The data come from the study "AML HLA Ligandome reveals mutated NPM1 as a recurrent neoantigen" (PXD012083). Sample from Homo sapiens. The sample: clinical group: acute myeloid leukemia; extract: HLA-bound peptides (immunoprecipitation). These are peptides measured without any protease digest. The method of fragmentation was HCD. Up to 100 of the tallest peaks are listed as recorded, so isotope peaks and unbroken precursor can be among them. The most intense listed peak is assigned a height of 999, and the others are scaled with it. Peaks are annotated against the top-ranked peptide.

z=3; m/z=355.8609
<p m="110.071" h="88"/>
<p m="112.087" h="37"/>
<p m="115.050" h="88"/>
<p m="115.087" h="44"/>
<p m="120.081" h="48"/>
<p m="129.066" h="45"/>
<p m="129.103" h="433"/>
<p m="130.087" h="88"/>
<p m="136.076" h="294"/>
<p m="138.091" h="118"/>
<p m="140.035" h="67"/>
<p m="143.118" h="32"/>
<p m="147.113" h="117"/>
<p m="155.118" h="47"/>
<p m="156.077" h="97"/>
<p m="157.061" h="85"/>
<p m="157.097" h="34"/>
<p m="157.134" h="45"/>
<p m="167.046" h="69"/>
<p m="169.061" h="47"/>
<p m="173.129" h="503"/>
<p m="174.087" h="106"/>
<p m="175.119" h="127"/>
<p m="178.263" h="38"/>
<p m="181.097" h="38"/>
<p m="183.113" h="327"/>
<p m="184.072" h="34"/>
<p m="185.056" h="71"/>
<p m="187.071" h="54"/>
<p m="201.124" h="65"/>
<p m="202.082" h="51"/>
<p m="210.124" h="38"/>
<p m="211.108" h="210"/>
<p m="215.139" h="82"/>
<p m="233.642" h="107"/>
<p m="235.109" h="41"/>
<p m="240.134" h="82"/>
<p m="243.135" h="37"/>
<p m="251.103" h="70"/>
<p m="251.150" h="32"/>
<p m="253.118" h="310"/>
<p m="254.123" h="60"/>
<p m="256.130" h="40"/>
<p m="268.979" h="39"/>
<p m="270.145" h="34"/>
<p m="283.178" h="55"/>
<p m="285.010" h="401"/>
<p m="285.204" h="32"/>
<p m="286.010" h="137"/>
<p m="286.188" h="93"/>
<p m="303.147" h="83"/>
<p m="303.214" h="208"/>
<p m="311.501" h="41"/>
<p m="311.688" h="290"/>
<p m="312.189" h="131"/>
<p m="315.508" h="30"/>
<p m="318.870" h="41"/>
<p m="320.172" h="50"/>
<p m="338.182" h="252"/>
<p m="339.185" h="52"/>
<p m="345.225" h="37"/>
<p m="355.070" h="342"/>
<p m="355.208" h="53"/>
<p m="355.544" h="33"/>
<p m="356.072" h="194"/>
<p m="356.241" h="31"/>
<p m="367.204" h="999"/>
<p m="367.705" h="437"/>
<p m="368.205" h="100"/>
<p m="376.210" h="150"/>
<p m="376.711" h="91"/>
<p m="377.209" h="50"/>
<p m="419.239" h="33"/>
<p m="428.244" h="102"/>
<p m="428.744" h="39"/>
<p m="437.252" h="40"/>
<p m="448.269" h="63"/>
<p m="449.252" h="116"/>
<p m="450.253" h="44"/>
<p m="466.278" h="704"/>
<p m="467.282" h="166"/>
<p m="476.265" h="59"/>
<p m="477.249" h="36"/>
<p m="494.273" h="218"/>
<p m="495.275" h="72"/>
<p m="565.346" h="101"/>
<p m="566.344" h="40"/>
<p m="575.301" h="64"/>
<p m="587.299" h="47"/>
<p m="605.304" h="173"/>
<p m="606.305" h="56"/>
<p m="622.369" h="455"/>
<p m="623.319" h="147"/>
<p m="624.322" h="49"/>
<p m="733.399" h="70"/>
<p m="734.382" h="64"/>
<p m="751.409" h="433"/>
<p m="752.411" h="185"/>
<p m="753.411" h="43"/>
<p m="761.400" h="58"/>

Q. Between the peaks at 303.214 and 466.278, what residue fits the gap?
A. The separation is 163.064, consistent with tyrosine (Y) at residue mass 163.063.

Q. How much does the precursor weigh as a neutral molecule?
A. 1064.561 Da, from (m/z − 1.00728) × 3.

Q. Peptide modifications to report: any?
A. The answer is no.

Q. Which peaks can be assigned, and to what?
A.
mz,ion
147.113,y1 +K
303.214,y2 +R
466.278,y3 +Y
233.642,y3^2
565.346,y4 +V
283.178,y4^2
622.369,y5 +G
311.688,y5^2
751.409,y6 +E
376.210,y6^2
476.265,y8^2 +SI
202.082,b2 +NS
129.103,y1-H2O
130.087,y1-NH3
285.204,y2-H2O
286.188,y2-NH3
448.269,y3-H2O
449.252,y3-NH3
733.399,y6-H2O
734.382,y6-NH3
367.204,y6-H2O^2
184.072,b2-H2O
185.056,b2-NH3
174.087,a2
157.097,GV internal
169.061,EG-H2O internal
173.129,SI-CO internal
183.113,SI-H2O internal
187.071,EG internal
201.124,SI internal
215.139,IE-CO internal
243.135,IE internal
320.172,YR internal
419.239,VYR internal
112.087,immonium R-NH3
136.076,immonium Y
312.189,y5^2 M+1
367.705,y6-H2O^2 M+1
368.205,y6-H2O^2 M+2
376.711,y6^2 M+1
377.209,y6^2 M+2
450.253,y3-NH3 M+1
467.282,y3 M+1
752.411,y6 M+1
753.411,y6 M+2

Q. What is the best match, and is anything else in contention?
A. NSIEGVYRK
Reliability: 99%

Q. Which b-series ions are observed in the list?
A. b2.

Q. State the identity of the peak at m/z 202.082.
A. That's b2 at m/z 202.082, in other words the first 2 residues (NS), charge 1+.